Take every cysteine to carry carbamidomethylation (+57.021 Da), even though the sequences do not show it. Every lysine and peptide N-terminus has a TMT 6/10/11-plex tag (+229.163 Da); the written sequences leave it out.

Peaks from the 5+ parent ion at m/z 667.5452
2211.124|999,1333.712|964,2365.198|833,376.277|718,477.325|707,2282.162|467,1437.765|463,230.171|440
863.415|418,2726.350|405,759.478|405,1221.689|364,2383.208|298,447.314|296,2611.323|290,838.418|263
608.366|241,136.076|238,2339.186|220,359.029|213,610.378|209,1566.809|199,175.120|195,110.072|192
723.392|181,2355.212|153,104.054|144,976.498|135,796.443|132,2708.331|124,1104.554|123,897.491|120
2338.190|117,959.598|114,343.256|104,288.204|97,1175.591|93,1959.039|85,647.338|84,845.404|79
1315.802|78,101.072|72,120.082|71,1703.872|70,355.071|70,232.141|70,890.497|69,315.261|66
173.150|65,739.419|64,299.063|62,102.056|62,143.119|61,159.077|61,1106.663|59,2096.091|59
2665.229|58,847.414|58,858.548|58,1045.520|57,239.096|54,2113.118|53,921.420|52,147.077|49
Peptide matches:
* KGDVTFDTDEHVRHDATIDDMTK - secure, 99%
Modified residues: only the fixed ones; Formula: C134[13C]12H232N35[15N]3O48S; Theoretical neutral mass: 3332.6916 Da; Mass error: -0.6 ppm; Share of listed intensity explained: 63%; Taxon: Cupriavidus necator; Neutral mass: 3332.690 Da; Residues whose order the peaks leave open: K1-D3, T8-D9, V12-R13
Interpreted peaks: 376.28 y1 | 477.33 y2 | 608.37 y3 | 723.39 y4 | 838.42 y5 | 759.48 b3 | 858.55 b4 | 959.60 b5 | 1106.66 b6 | 1221.69 b7 | 1437.77 b9 | 1566.81 b10 | 1703.87 b11 | 1959.04 b13 | 2096.09 b14 | 2211.12 b15 | 2282.16 b16 | 2383.21 b17 | 2611.32 b19 | 2726.35 b20 | 2365.20 b17-18 | 2708.33 b20-18 | 2355.21 a17 | 102.06 immonium E | 104.05 immonium M | 110.07 immonium H | 120.08 immonium F | 230.17 intact tag

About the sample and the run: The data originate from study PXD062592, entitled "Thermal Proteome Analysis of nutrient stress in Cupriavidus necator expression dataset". Organism(s): Cupriavidus necator H16. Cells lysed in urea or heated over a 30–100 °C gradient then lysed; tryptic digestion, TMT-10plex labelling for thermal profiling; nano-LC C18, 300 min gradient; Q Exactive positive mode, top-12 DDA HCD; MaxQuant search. The sample: strain: H16; material: cells. Digestion: trypsin. Instrument | Q Exactive. Where isotope peaks gave a fragment's charge, it was converted to its singly charged m/z.